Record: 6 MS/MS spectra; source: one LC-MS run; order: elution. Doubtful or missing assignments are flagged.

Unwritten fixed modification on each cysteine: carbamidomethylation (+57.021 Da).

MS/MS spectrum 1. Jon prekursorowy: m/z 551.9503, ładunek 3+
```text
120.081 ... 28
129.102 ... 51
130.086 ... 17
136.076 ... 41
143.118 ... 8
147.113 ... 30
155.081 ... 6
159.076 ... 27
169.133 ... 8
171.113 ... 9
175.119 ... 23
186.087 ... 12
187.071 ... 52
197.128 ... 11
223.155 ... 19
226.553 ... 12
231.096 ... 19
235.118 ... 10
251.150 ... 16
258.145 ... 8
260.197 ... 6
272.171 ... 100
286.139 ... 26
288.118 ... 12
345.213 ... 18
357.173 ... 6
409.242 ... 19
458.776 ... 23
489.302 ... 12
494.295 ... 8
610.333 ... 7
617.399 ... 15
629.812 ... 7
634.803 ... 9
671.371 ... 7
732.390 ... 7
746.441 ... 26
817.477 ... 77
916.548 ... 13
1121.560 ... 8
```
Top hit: GGAIPHGGGAFSGKDPTK (0.90)
Modifications: none; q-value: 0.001
What each peak is: 129.102 is y1-H2O; 147.113 is y1; 120.081 is F immonium; 345.213 is y3; 130.086 is y1-NH3; 186.087 is b3; 1121.560 is y12; 732.390 is y7; 629.812 is y13^2

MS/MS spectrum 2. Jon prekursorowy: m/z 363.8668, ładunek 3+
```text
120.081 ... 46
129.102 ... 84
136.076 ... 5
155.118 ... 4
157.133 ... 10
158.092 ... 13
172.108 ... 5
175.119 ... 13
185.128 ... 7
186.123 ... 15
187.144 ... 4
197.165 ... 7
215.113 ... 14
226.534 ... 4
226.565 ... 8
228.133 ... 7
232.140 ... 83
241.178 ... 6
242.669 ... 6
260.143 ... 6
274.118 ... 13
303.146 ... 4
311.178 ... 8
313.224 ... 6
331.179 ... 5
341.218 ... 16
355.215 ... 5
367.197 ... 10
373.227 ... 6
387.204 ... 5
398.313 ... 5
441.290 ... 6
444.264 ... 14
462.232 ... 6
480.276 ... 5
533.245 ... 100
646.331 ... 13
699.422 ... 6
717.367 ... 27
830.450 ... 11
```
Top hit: MKIAIN[Ammonia-loss]GFGR (0.70); or other (0.30)
What each peak is: 533.245 is y5; 232.140 is y2; 120.081 is F immonium; 717.367 is y7; 444.264 is b4; 215.113 is y2-NH3; 646.331 is y6; 175.119 is y1; 158.092 is y1-NH3; 830.450 is y8; 157.133 is int IA-CO; 185.128 is int IA; 260.143 is b2; 313.224 is int KIA; 373.227 is b3; 355.215 is b3-H2O

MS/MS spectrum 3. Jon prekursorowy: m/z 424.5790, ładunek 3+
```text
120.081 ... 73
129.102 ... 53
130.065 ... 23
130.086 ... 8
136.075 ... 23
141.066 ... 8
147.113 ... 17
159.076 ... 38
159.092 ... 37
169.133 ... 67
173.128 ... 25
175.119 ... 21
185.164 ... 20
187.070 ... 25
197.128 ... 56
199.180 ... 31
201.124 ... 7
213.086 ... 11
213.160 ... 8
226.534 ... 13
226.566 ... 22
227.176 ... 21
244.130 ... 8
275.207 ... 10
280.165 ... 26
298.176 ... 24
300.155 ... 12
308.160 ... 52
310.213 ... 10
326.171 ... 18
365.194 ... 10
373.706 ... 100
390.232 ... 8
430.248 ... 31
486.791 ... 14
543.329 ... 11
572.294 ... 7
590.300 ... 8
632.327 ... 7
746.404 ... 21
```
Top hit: DALIIPGGFGRR (0.85); or other (0.15)
Modifications: none; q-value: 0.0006
What each peak is: 373.706 is y7^2; 120.081 is F immonium; 159.076 is a2; 430.248 is y8^2; 187.070 is b2; 746.404 is y7; 175.119 is y1; 486.791 is y9^2; 300.155 is b3; 543.329 is y10^2; 365.194 is y7-NH3^2; 632.327 is y6-NH3; 572.294 is int PGGFGR

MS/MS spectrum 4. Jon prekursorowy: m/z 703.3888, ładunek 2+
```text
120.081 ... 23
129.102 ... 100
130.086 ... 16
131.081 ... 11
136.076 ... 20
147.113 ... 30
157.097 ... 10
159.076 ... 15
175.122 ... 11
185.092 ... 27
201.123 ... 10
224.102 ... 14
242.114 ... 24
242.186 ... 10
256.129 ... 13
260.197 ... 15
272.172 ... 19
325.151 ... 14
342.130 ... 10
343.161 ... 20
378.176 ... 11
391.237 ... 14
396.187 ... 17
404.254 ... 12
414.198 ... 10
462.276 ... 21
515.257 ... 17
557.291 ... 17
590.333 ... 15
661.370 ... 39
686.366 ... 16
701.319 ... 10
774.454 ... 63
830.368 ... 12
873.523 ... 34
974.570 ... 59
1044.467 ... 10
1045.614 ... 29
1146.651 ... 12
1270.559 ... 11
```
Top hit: GTTTATVLAQAMIK (0.99)
Modifications: none; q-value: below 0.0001
What each peak is: 129.102 is y1-H2O; 774.454 is y7; 974.570 is y9; 661.370 is y6; 873.523 is y8; 147.113 is y1; 1045.614 is y10; 242.114 is b3-H2O; 462.276 is y4; 343.161 is b4-H2O; 130.086 is y1-NH3; 159.076 is b2; 260.197 is y2; 590.333 is y5; 391.237 is y3; 1146.651 is y11; 131.081 is a2; 242.186 is y2-H2O; 414.198 is b5-H2O; 201.123 is int TV

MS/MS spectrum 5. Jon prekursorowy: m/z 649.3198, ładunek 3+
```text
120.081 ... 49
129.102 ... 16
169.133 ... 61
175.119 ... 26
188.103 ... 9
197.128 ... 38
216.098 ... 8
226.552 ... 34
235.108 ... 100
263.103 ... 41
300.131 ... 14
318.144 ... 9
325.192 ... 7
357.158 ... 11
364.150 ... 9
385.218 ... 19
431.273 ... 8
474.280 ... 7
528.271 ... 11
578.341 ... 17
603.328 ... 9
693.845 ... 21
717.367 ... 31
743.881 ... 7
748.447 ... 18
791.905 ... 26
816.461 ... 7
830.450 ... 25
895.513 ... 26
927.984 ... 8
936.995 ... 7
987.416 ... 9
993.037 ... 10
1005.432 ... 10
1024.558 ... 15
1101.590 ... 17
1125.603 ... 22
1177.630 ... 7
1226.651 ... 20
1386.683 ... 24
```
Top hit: DFTPVCTTEFVAFQKR (0.99)
Modifications: only the fixed ones; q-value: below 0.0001
What each peak is: 235.108 is a2; 169.133 is int PV-CO; 120.081 is F immonium; 263.103 is b2; 197.128 is int PV; 791.905 is y13^2; 895.513 is y7; 175.119 is y1; 1386.683 is y11; 1125.603 is y9; 693.845 is y11^2; 1226.651 is y10; 748.447 is y6; 578.341 is y4; 1024.558 is y8; 357.158 is int PVC; 528.271 is y13^3; 364.150 is b3; 431.273 is y3; 325.192 is y5^2

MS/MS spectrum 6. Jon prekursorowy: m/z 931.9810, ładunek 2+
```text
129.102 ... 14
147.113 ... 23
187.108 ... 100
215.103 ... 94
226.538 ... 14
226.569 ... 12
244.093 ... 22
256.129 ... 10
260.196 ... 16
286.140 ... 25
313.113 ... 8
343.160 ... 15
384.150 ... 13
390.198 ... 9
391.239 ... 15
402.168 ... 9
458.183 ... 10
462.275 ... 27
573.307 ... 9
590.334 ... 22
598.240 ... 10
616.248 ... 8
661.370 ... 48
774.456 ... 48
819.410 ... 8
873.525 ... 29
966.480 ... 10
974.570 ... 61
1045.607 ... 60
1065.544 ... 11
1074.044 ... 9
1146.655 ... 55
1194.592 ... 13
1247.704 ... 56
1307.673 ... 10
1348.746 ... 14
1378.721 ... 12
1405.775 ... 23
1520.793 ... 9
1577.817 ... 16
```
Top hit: DVAGDGTTTATVLAQAMIK (0.99)
Modifications: none; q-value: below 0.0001
What each peak is: 187.108 is a2; 215.103 is b2; 974.570 is y9; 1045.607 is y10; 1247.704 is y12; 1146.655 is y11; 661.370 is y6; 774.456 is y7; 873.525 is y8; 462.275 is y4; 286.140 is b3; 1405.775 is y14; 147.113 is y1; 244.093 is int AGD; 590.334 is y5; 260.196 is y2; 1577.817 is y16; 343.160 is b4; 391.239 is y3; 1348.746 is y13; 129.102 is y1-H2O; 598.240 is b7-H2O; 458.183 is b5; 1520.793 is y15; 573.307 is y5-NH3

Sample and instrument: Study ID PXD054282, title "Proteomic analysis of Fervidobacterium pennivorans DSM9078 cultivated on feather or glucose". Derived from Fervidobacterium pennivorans DSM 9078. Experimental condition: strain: DSM 9078; genome: CP003260. The enzyme used for digestion was trypsin. MS used: Orbitrap Exploris 480.